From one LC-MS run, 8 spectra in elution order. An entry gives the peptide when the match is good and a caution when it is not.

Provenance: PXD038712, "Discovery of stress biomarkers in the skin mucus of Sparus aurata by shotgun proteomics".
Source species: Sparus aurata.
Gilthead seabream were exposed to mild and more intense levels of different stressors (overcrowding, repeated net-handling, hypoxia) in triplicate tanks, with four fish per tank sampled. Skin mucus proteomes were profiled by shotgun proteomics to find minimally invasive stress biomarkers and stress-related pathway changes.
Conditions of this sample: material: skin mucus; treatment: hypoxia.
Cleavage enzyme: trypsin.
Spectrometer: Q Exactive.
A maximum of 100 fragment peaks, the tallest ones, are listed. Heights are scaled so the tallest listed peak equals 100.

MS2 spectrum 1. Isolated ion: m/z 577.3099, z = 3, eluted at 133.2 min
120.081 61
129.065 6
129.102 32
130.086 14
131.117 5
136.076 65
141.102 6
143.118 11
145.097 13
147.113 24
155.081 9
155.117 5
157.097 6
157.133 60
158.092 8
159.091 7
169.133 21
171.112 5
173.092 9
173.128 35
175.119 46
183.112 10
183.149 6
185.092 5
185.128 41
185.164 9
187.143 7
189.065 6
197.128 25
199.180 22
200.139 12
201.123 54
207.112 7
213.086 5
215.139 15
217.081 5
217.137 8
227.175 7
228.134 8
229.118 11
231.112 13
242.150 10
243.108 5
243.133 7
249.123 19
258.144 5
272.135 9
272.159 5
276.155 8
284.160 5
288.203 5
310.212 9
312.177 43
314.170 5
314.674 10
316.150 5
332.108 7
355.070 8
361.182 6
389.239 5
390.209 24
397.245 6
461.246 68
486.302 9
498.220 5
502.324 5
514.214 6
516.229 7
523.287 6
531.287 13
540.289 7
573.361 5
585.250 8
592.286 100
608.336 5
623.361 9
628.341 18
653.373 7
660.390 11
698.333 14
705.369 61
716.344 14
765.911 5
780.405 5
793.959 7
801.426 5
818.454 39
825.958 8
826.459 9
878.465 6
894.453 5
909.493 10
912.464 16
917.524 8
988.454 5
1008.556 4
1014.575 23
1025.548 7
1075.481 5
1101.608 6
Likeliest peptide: ALESDLSPVLIMATNR
ID confidence: firm
Backbone bonds with an ion: 12 of 15; Protein's organism: Sparus aurata; Measured neutral mass: 1728.908 Da; Residues the ladder does not order: A1-L2, S4-D5, T14-N15
Identified fragments: 157.13 is a(2), 158.09 is y(1)-NH3, 175.12 is y(1), 185.13 is b(2), 272.14 is y(2)-NH3, 284.16 is SPV internal, 310.21 is PVL internal, 314.17 is b(3), 316.15 is SDL internal, 332.11 is ESD internal, 390.21 is y(3), 397.25 is LSPV internal, 461.25 is y(4), 498.22 is b(5)-H2O, 516.23 is b(5), 592.29 is y(5), 698.33 is b(7)-H2O, 705.37 is y(6), 716.34 is b(7), 801.43 is y(7)-NH3, 818.45 is y(7), 894.45 is b(9)-H2O, 912.46 is b(9), 917.52 is y(8), 1014.58 is y(9), 1025.55 is b(10), 1101.61 is y(10)
Likely interfering peptide: SISFHPSGDFLLVGTQHPTLR [z=4] - 201.12 is b(2), 288.20 is y(2), 486.30 is y(4), 623.36 is y(5), 909.49 is y(8), 1008.56 is y(9), 1075.48 is b(10)

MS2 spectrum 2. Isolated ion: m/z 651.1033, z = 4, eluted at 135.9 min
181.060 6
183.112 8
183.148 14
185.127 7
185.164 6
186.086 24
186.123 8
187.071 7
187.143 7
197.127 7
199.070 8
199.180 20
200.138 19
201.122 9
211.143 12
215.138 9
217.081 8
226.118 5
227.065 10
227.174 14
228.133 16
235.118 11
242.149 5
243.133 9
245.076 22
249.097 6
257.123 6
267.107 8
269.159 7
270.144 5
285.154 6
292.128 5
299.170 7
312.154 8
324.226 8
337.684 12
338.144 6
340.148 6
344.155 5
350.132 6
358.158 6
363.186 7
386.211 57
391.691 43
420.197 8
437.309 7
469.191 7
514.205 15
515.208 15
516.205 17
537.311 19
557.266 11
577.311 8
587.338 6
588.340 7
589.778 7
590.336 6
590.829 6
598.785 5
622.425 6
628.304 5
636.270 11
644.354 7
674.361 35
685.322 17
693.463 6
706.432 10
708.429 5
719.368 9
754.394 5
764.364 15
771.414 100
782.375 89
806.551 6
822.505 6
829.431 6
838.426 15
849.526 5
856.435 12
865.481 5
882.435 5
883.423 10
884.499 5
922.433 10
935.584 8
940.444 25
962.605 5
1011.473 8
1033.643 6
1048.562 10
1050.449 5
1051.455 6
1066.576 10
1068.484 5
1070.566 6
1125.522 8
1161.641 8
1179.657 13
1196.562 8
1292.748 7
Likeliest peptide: EDIEAGKLPLLLIANAGTPGAGHTDK
ID confidence: firm
Backbone bonds with an ion: 16 of 25; Protein's organism: Sparus aurata; Measured neutral mass: 2600.384 Da; Residues the ladder does not order: E1-D2, E4-L8, P9-L10, G22-H23, T24-K26
Identified fragments: 186.09 is GAG internal, 217.08 is a(2), 226.12 is PGA internal, 227.07 is b(2)-H2O, 245.08 is b(2), 257.12 is ANA internal, 299.17 is IAN internal, 324.23 is LPL internal, 340.15 is b(3)-H2O, 344.16 is NAGT internal, 358.16 is b(3), 363.19 is y(3), 391.69 is y(8)^2, 420.20 is PGAGH internal, 437.31 is LPLL internal, 469.19 is b(4)-H2O, 557.27 is y(5), 589.78 is y(13)-H2O^2, 590.34 is b(11)^2, 598.79 is y(13)^2, 628.30 is y(6), 685.32 is y(7), 764.36 is y(8)-H2O, 782.38 is y(8), 838.43 is b(8)-H2O, 856.44 is b(8), 883.42 is y(9), 922.43 is y(10)-H2O, 940.44 is y(10), 1011.47 is y(11), 1048.56 is b(10)-H2O, 1066.58 is b(10), 1125.52 is y(12), 1161.64 is b(11)-H2O, 1179.66 is b(11), 1196.56 is y(13), 1292.75 is b(12)

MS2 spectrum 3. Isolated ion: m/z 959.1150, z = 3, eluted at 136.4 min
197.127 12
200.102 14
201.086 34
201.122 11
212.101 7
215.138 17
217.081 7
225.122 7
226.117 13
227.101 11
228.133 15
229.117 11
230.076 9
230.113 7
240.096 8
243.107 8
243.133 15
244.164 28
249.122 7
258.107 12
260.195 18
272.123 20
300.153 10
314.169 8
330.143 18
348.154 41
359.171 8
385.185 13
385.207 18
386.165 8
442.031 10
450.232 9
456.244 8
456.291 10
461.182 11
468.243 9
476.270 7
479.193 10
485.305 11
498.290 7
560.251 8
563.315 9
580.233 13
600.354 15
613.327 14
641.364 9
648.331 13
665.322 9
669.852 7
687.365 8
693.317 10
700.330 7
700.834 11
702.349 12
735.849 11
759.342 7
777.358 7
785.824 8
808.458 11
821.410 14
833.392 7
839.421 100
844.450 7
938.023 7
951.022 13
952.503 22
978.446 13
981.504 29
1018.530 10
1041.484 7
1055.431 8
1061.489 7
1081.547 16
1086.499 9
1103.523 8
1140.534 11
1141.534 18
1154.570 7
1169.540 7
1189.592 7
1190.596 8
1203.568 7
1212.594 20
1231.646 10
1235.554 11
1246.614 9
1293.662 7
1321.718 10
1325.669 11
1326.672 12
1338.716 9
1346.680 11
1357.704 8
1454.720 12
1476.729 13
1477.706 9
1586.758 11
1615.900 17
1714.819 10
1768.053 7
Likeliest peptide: EAFMVQAQEQQMELMEIPEHTDLK
ID confidence: firm
Backbone bonds with an ion: 13 of 23; Protein's organism: Sparus aurata; Measured neutral mass: 2874.323 Da; Residues the ladder does not order: E1-A2, V5-A7, Q8-M12, P18-E19, T21-D22, L23-K24
Identified fragments: 201.09 is b(2), 260.20 is y(2), 330.14 is b(3)-H2O, 348.15 is b(3), 359.17 is MVQ internal, 386.17 is QEQ internal, 461.18 is b(4)-H2O, 468.24 is y(8)-NH3^2, 476.27 is y(4), 479.19 is b(4), 560.25 is b(5)-H2O, 580.23 is PEHTD internal, 613.33 is y(5), 693.32 is PEHTDL internal, 759.34 is b(7)-H2O, 777.36 is b(7), 821.41 is y(7)-H2O, 839.42 is y(7), 952.50 is y(8), 1081.55 is y(9), 1140.53 is y(19)-H2O^2, 1212.59 is y(10), 1325.67 is y(11), 1326.67 is y(11) isotope, 1454.72 is y(12)

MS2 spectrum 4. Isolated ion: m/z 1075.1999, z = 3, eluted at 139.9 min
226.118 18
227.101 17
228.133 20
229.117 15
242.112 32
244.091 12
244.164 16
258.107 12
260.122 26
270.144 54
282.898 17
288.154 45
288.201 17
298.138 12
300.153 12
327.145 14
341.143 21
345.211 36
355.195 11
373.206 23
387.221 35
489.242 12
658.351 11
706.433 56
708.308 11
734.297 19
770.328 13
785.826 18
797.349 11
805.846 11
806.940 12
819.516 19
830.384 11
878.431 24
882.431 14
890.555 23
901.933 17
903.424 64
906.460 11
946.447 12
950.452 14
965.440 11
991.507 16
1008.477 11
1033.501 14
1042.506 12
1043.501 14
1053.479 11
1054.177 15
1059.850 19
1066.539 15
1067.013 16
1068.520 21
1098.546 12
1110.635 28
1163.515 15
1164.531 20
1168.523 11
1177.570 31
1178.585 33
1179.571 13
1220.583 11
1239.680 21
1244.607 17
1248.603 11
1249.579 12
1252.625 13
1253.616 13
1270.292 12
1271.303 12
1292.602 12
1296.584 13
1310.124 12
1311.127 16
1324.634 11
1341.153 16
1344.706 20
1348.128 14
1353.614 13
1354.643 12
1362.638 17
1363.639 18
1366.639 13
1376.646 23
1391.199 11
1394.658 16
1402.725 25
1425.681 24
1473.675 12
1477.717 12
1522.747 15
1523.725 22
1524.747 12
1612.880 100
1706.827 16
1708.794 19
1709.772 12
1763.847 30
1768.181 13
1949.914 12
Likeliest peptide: SSIVIAADESTISWGPSPTFGELGYGDNKPK
ID confidence: good
Backbone bonds with an ion: 14 of 30; Protein's organism: Sparus aurata; Measured neutral mass: 3222.578 Da; Residues the ladder does not order: S1-I3, A6-S13, P16-S17, G21-E22, G24-Y25, G26-K29, P30-K31
Identified fragments: 242.11 is GPS internal, 244.16 is y(2), 258.11 is AAD internal, 270.14 is b(3)-H2O, 288.15 is b(3), 300.15 is GEL internal, 387.22 is b(4), 658.35 is y(6), 878.43 is y(8), 882.43 is y(17)^2, 991.51 is y(9), 1067.01 is y(20)-NH3^2, 1177.57 is y(11), 1324.63 is y(12), 1353.61 is y(26)-H2O^2, 1362.64 is y(26)^2, 1425.68 is y(13), 1522.75 is y(14), 1706.83 is y(16), 1763.85 is y(17), 1949.91 is y(18)

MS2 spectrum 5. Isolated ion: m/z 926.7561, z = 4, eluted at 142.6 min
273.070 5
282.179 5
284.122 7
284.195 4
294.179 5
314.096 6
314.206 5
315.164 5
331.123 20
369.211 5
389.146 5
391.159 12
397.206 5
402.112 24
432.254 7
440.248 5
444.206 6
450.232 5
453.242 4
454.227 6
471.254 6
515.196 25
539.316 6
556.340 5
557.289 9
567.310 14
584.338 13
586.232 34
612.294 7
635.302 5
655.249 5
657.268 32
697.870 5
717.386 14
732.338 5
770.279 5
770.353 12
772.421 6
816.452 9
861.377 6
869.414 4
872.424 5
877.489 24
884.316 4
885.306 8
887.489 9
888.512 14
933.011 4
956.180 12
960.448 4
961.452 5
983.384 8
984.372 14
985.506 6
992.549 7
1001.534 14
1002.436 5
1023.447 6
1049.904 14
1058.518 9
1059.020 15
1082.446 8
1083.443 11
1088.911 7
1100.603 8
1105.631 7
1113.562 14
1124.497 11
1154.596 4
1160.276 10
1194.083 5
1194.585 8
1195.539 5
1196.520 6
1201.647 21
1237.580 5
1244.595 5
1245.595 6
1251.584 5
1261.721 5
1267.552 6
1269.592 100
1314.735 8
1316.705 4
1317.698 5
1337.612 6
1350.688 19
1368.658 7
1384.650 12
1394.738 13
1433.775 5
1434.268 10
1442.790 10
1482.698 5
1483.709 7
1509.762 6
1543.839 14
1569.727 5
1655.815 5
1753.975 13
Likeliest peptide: ILSQDPALPNDRLFEIQPITGAITVNAVGLDREK
ID confidence: good
Backbone bonds with an ion: 15 of 33; Protein's organism: Sparus aurata; Measured neutral mass: 3702.995 Da; Residues the ladder does not order: I1-S3, Q4-D5, P6-L8, P9-L13, F14-Q17, P18-I19, G21-A22, G29-D31, R32-K34
Identified fragments: 282.18 is PAL internal, 284.12 is DPA internal, 314.21 is b(3), 315.16 is TVN internal, 331.12 is SQD internal, 369.21 is PITG internal, 397.21 is DPAL internal, 432.25 is y(3), 440.25 is QPIT internal, 444.21 is LSQD internal, 557.29 is b(5), 717.39 is y(6), 772.42 is y(15)^2, 816.45 is y(7), 877.49 is y(17)^2, 887.49 is y(8), 933.01 is y(18)-NH3^2, 956.18 is y(26)^3, 1001.53 is y(9), 1049.90 is y(29)^3, 1100.60 is y(10), 1201.65 is y(11), 1314.74 is y(12), 1433.78 is b(13), 1442.79 is y(14), 1543.84 is y(15), 1753.98 is y(17)

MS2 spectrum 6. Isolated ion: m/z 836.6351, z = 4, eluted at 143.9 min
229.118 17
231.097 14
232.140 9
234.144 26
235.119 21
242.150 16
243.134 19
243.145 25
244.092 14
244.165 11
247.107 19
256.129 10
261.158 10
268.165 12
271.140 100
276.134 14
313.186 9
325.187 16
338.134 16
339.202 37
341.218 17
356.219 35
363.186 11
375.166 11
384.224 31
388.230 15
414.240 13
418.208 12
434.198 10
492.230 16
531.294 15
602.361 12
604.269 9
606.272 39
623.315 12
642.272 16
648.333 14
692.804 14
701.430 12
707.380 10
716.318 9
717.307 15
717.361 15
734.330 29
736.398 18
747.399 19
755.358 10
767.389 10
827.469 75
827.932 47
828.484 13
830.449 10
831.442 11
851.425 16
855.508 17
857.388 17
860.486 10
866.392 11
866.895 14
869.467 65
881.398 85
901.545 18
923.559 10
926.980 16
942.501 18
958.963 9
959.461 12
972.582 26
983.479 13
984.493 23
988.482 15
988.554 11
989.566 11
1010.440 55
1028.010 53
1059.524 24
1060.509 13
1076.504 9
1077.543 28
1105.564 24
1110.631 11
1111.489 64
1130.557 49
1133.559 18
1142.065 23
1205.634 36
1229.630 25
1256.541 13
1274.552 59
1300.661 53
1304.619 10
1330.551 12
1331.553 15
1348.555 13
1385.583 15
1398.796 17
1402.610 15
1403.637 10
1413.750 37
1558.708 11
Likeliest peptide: GAAAIFMM[+15.9949]QLDDHLGGSPIQYTEFQNEESK
ID confidence: tentative
Close rivals: GAAAIFM[+15.9949]MQLDDHLGGSPIQYTEFQNEESK - speculative
Localization is not certain.
Protein's organism: Sparus aurata; Measured neutral mass: 3342.511 Da
Identified fragments under the best match: 234.14 is y(2), 243.15 is a(4), 271.14 is b(4), 339.20 is PIQ internal, 363.19 is y(3), 384.22 is b(5), 492.23 is y(4), 531.29 is b(6), 606.27 is y(5), 692.80 is y(11)-H2O^2, 716.32 is y(6)-H2O, 717.31 is y(6)-NH3, 734.33 is y(6), 857.39 is b(17)-H2O^2, 866.39 is b(17)^2, 866.90 is b(17)^2 isotope, 881.40 is y(7), 1010.44 is y(8), 1111.49 is y(9), 1256.54 is y(10)-H2O, 1274.55 is y(10), 1385.58 is y(11)-NH3, 1402.61 is y(11)
Likely interfering peptide: LLEVSDDPQVIAVAAHDIGEYVR [z=3] - 356.22 is b(3), 623.32 is y(5), 736.40 is y(6), 851.43 is y(7), 988.48 is y(8), 1059.52 is y(9), 1130.56 is y(10), 1229.63 is y(11), 1300.66 is y(12), 1413.75 is y(13)

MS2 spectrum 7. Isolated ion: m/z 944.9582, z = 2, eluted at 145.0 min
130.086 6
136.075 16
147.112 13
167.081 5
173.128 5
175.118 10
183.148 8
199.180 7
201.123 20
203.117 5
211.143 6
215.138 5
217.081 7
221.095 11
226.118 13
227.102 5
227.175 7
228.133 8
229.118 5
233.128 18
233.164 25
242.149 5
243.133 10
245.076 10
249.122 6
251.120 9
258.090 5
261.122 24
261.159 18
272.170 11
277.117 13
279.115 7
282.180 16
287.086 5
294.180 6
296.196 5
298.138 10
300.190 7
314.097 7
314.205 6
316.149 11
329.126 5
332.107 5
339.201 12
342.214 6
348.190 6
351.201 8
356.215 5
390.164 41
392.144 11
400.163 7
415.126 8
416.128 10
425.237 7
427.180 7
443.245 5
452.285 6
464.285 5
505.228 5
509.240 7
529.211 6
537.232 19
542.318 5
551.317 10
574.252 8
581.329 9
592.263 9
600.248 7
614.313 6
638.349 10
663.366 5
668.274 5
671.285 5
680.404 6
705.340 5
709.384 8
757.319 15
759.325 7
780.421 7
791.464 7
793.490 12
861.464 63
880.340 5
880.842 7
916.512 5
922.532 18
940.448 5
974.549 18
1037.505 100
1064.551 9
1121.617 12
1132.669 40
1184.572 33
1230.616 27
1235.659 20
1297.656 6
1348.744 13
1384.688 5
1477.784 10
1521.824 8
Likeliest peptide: LFEDSLFPC[+57.0215]AASSLGFK
ID confidence: firm
Backbone bonds with an ion: 14 of 16; Measured neutral mass: 1887.902 Da; Residues the ladder does not order: L1-F2, E3-D4
Identified fragments: 130.09 is y(1)-NH3, 147.11 is y(1), 233.16 is a(2), 261.16 is b(2), 294.18 is y(2), 298.14 is DSL-H2O internal, 314.10 is EDS-H2O internal, 316.15 is DSL internal, 329.13 is PC[+57.0215]A internal, 332.11 is EDS internal, 348.19 is SLF internal, 351.20 is y(3), 392.14 is FED internal, 400.16 is PC[+57.0215]AA internal, 464.29 is y(4), 505.23 is b(4), 551.32 is y(5), 574.25 is b(5)-H2O, 592.26 is b(5), 638.35 is y(6), 705.34 is b(6), 709.38 is y(7), 780.42 is y(8), 940.45 is y(9), 1037.51 is y(10), 1184.57 is y(11), 1297.66 is y(12), 1384.69 is y(13)
Likely interfering peptide: VSLLELNFLPTSGSALTK [z=2] - 300.19 is b(3), 542.32 is b(5), 663.37 is y(7), 861.46 is y(9), 916.51 is b(8), 974.55 is y(10), 1121.62 is y(11), 1235.66 is y(12), 1348.74 is y(13), 1477.78 is y(14)

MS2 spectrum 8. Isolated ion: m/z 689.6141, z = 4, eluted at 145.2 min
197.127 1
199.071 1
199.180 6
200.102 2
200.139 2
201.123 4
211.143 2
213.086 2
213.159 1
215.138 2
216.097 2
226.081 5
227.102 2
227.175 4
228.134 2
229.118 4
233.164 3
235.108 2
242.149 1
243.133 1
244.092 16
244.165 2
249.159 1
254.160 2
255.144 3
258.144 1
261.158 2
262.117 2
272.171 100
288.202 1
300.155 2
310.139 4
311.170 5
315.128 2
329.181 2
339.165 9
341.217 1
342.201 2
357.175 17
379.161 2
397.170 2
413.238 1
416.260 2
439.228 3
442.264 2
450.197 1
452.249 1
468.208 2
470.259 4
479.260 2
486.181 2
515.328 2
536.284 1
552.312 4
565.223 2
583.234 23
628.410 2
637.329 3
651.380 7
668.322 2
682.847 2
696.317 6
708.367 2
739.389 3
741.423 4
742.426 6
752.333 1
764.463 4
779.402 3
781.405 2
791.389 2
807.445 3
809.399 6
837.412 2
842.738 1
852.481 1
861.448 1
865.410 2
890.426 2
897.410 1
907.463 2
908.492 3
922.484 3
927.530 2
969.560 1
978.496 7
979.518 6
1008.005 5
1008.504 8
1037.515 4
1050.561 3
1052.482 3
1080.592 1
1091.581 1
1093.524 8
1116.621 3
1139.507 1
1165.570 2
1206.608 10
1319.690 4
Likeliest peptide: ENLLPPDSADLLLDAQAATGHIIDPR
ID confidence: firm
Backbone bonds with an ion: 11 of 25; Protein's organism: Sparus aurata; Measured neutral mass: 2754.427 Da; Residues the ladder does not order: E1-N2, P5-D10, D14-Q16, G20-D24, P25-R26
Identified fragments: 199.18 is LL-CO internal, 200.10 is AQ internal, 200.14 is NL-CO internal, 201.12 is DL-CO internal, 211.14 is LP internal, 213.09 is PD internal, 216.10 is a(2), 226.08 is b(2)-H2O, 227.18 is LL internal, 228.13 is NL internal, 229.12 is DL internal, 244.09 is b(2), 254.16 is y(2)-H2O, 255.14 is y(2)-NH3, 272.17 is y(2), 300.16 is ADL internal, 310.14 is PPD internal, 315.13 is DAQ internal, 329.18 is a(3), 339.17 is b(3)-H2O, 341.22 is NLL internal, 342.20 is DLL internal, 357.18 is b(3), 397.17 is PPDS internal, 413.24 is ADLL internal, 442.26 is a(4), 452.25 is b(4)-H2O, 468.21 is PPDSA internal, 470.26 is b(4), 479.26 is HIID internal, 486.18 is PDSAD internal, 583.23 is PPDSAD internal, 682.85 is y(13)^2, 739.39 is y(14)^2, 807.45 is y(7), 908.49 is y(8), 1050.56 is y(10), 1052.48 is b(10), 1165.57 is b(11)